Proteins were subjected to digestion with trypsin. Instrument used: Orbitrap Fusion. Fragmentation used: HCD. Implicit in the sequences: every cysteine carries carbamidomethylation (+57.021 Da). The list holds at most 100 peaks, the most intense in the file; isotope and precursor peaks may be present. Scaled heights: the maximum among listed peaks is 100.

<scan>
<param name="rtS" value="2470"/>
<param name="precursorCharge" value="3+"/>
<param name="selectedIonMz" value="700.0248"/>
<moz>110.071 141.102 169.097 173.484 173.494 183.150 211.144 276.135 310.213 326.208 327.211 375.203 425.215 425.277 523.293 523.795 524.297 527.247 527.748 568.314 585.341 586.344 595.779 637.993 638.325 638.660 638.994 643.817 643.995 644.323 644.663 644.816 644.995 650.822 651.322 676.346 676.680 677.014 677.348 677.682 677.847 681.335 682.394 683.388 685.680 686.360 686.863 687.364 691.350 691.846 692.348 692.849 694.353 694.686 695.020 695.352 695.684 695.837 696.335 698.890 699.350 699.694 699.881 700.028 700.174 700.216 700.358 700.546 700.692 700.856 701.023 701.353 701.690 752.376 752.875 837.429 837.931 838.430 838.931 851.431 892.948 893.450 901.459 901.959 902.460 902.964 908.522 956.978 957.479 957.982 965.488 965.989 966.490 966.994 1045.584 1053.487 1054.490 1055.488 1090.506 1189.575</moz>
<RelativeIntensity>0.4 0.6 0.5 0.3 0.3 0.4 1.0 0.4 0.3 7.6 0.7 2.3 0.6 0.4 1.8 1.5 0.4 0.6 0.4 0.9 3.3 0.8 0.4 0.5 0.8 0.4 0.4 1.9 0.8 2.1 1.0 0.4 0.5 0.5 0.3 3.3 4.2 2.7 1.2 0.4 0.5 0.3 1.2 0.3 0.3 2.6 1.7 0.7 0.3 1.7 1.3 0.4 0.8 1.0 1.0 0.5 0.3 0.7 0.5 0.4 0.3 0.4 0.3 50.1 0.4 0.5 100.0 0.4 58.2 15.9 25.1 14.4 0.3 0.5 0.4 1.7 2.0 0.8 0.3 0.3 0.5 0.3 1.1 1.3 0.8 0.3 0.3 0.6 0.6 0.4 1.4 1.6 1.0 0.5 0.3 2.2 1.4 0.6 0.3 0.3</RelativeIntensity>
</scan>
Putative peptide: no peptide assigned